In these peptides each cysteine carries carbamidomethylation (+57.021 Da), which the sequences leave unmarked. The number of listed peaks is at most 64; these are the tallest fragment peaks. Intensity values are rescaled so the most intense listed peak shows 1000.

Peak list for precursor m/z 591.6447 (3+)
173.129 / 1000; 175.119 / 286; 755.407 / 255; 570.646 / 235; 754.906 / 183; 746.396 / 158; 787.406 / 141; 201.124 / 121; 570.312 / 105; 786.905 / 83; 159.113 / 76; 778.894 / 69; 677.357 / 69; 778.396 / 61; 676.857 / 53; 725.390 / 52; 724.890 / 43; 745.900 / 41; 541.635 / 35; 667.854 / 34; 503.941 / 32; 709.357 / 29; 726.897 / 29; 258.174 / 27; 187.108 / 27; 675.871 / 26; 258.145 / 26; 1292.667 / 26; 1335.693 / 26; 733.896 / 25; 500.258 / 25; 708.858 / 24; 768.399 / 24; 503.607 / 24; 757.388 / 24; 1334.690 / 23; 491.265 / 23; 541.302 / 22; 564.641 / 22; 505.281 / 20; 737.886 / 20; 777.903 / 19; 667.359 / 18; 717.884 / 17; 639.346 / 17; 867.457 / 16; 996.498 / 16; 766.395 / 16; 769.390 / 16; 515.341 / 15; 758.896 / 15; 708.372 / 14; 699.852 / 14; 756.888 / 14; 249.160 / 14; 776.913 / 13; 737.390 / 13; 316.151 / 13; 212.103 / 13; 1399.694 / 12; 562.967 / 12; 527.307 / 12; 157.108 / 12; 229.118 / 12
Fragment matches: y1 +R (175.119), y4 +ALR (515.341), y4 2+ (258.174), y15 2+ (786.905), b2 +SI (201.124), b3 +G (258.145), y1-H2O (157.108), y15-CH4SO 2+ (754.906), y15-H2O 2+ (777.903), y15-NH3 2+ (778.396), a2 (173.129), precursor-CH4SO 3+ (570.312), y15-CH4SO 2+ 13C (755.407), y15-NH3 2+ 13C (778.894), y15 2+ 13C (787.406)
Shortlist: {"SIGTANRPM[+15.9949]GAGEALRR": "strong"}
Mods: oxidation on M9
Formula: C71H125N27O24S
Theoretical neutral mass: 1771.9111 Da
Precursor mass error: +0.6 ppm
Explained intensity: 61%
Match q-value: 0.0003
Protein's organism: Homo sapiens
Observed mass: 1771.912 Da

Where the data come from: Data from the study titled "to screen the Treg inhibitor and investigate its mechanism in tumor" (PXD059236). Species sampled: Homo sapiens. The sample: strain: HEK293T expressing RUNX1-Clu-Myc; genotype: overexpression of RUNX1-Clu-Myc; treatment: MG132 then Lanatoside C; dose: MG132 5 µM; time: MG132 1 h, then Lanatoside C 6 h. Protease used: trypsin. Instrument = Orbitrap Fusion Lumos; fragmentation = HCD.